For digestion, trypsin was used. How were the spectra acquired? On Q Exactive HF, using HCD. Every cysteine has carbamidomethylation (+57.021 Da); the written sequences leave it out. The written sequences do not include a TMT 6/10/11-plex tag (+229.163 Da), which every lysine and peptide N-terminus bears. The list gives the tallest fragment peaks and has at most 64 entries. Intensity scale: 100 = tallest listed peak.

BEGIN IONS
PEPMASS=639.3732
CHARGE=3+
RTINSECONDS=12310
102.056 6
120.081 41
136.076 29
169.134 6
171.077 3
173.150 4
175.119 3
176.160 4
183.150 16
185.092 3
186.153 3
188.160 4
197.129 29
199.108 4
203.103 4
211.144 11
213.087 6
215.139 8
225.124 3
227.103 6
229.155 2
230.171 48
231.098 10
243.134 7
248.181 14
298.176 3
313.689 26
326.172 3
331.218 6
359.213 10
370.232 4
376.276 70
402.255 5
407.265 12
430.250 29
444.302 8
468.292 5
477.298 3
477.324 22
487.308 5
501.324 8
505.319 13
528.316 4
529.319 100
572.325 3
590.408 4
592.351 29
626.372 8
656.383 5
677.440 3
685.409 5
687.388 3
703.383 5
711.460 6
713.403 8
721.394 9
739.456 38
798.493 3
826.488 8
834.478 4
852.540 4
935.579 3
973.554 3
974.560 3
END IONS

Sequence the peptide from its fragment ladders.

The precursor ion (m/z 639.3732, charge 3+) has a neutral mass of 1915.098 Da.

Reading from the C-terminal end, the y series starts at water plus a proton (19.018):
y1 376.276: +357.258 = K(+229.16)
y2 505.319: +129.043 = E
y3 592.351: +87.032 = S
y4 721.394: +129.043 = E
y5 834.478: +113.084 = L/I
Subtracting the last y ion from MH+: 1081.63 = a stretch of undetermined residues

Series: b; read from: N-terminus; start: a proton (1.007):
b1 359.213: +358.206 = E with the terminal +229.16
b2 430.250: +71.037 = A
b3 529.319: +99.069 = V
b4 626.372: +97.053 = P
b5 739.456: +113.084 = L/I
b6 852.540: +113.084 = L/I

From b 852.540, y 834.478 and the neutral mass: 230.09 = a mass that would fit E + T, or M + V

Partial sequence: EAVPLL<230.09>LESEK. I and L are not distinguished.

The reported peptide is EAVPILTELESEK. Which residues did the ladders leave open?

230.09 Da is TE, whose residues add up to 230.090.
The peptide's calculated mass is 1915.092 Da.

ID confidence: very high
Annotated peaks: E immonium (102.056); internal VP-CO (169.134); internal PI-CO (183.150); internal VP (197.129); internal TE-CO (203.103); internal PI (211.144); internal TE-H2O (213.087); internal LT (215.139); internal EL-H2O (225.124); cleaved tag (230.171); internal TE (231.098); internal EL (243.134); a1 (331.218); b1 (359.213); y1 (376.276); a2 (402.255); b2 (430.250); y2-H2O (487.308); a3 (501.324); y2 (505.319); b3 (529.319); y3 (592.351); b4 (626.372); y4-H2O (703.383); a5 (711.460); y4 (721.394); b5 (739.456); y5 (834.478); b6 (852.540); b7-H2O (935.579)